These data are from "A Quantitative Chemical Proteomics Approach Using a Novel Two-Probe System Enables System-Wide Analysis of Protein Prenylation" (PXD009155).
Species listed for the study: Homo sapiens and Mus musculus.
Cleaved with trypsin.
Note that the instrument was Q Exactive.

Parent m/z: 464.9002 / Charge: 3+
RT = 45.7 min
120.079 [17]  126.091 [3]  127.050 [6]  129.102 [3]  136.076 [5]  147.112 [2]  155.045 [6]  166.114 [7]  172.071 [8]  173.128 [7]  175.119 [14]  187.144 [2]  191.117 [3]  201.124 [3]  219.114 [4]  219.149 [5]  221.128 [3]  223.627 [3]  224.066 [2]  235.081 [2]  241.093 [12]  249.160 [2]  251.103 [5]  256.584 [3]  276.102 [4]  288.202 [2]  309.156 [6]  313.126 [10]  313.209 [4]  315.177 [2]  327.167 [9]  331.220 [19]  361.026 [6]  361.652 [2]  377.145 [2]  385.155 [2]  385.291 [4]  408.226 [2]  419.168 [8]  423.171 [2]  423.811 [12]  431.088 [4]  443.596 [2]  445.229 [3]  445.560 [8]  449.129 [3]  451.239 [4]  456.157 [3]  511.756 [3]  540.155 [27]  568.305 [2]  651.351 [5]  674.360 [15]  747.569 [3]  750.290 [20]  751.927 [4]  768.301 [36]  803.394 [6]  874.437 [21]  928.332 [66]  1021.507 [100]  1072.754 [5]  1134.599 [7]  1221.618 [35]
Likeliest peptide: GNSLFAEVEDRR [secure]
Elemental formula: C58H93N19O21
Precursor mass error: -0.4 ppm
Share of listed intensity explained: 48%
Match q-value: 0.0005
Order not fixed by the main ion series: G1-N2, V8-E9
Fragment annotation:
120.079 → immonium F
155.045 → b2-NH3
166.114 → y2 2+
172.071 → b2
173.128 → SL-CO internal
175.119 → y1
191.117 → FA-CO internal
201.124 → SL internal
219.114 → FA internal
223.627 → y3 2+
241.093 → b3-H2O
313.209 → y2-H2O
331.220 → y2
674.360 → y5
803.394 → y6
874.437 → y7
1021.507 → y8
1134.599 → y9
1221.618 → y10